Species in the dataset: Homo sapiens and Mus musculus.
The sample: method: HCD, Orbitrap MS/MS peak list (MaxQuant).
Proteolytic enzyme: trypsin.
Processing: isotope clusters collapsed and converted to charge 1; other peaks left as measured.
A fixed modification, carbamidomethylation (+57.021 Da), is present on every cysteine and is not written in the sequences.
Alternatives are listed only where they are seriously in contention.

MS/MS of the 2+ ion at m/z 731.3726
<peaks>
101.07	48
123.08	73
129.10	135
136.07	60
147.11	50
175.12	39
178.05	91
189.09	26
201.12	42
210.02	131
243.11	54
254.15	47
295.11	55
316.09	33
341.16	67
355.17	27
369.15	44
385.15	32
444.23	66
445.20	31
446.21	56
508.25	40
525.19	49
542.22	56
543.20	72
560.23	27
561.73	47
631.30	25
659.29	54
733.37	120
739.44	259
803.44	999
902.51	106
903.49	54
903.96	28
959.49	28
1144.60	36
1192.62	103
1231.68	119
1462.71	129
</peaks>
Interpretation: TSENGAVPVVSVM[Oxidation]R
Confidence: 90%
Chemical formula: C60H104N18O22S
Calculated monoisotopic mass: 1460.7293 Da
Matched intensity: 50%
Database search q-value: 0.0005
Residues the ladder does not order: T1-S2, N4-A6, P8-V10, S11-M13
Annotated peaks:
y1 175.12
y4 508.25
y7 803.44
y8 902.51
y11 1144.60
b2 189.09
b6 560.23
b7 659.29
y7-CH4SO 739.44
b6-H2O 542.22
b6-NH3 543.20
a7 631.30
internal NGA 243.11